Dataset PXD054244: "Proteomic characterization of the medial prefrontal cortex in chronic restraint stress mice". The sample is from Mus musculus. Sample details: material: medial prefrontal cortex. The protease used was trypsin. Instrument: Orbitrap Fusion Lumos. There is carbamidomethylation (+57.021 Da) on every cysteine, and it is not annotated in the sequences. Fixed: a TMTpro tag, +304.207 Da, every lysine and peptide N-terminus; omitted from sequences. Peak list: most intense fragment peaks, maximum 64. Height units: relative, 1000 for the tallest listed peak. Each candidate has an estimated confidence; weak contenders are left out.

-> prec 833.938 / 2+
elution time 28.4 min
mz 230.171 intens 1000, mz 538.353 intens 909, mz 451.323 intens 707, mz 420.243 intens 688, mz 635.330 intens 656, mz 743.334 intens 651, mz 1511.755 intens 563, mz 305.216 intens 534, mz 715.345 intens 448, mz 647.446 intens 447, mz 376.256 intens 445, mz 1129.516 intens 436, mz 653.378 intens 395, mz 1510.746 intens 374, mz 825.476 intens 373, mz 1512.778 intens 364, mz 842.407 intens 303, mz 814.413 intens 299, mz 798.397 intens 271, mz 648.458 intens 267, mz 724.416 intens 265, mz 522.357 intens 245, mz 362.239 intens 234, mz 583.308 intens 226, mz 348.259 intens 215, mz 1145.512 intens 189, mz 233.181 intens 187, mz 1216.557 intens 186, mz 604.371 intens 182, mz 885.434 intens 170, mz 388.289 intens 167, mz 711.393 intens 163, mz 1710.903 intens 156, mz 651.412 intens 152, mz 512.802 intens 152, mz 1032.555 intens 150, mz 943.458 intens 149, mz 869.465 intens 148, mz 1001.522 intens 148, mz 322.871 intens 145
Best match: GSADYSMEAK
Match confidence: 99%
Not ruled out: none
Bonds covered: 7 of 9 | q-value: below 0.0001 | From protein: Transducin-like enhancer protein 3 (Tle3, Q08122) | Residues: 216-225 | Species: Mus musculus | Residues the ladder does not order: S2-D4
Identified fragments:
mz 230.171 intens 1000 = unknown, mz 538.353 intens 909 = unknown, mz 451.323 intens 707 = y1+, mz 420.243 intens 688 = unknown, mz 635.330 intens 656 = b4+, mz 743.334 intens 651 = unknown, mz 1511.755 intens 563 = unknown, mz 305.216 intens 534 = tag ion, mz 715.345 intens 448 = unknown, mz 647.446 intens 447 = unknown, mz 376.256 intens 445 = unknown, mz 1129.516 intens 436 = unknown, mz 653.378 intens 395 = unknown, mz 1510.746 intens 374 = unknown, mz 825.476 intens 373 = unknown, mz 1512.778 intens 364 = unknown, mz 842.407 intens 303 = unknown, mz 814.413 intens 299 = unknown, mz 798.397 intens 271 = b5+, mz 648.458 intens 267 = unknown, mz 724.416 intens 265 = unknown, mz 522.357 intens 245 = y2+, mz 362.239 intens 234 = b1+, mz 583.308 intens 226 = unknown, mz 348.259 intens 215 = unknown, mz 1145.512 intens 189 = b8+, mz 233.181 intens 187 = unknown, mz 1216.557 intens 186 = b9+, mz 604.371 intens 182 = unknown, mz 885.434 intens 170 = b6+, mz 388.289 intens 167 = unknown, mz 711.393 intens 163 = unknown, mz 1710.903 intens 156 = unknown, mz 651.412 intens 152 = y3+, mz 512.802 intens 152 = unknown, mz 1032.555 intens 150 = y6+, mz 943.458 intens 149 = unknown, mz 869.465 intens 148 = y5+, mz 1001.522 intens 148 = unknown, mz 322.871 intens 145 = unknown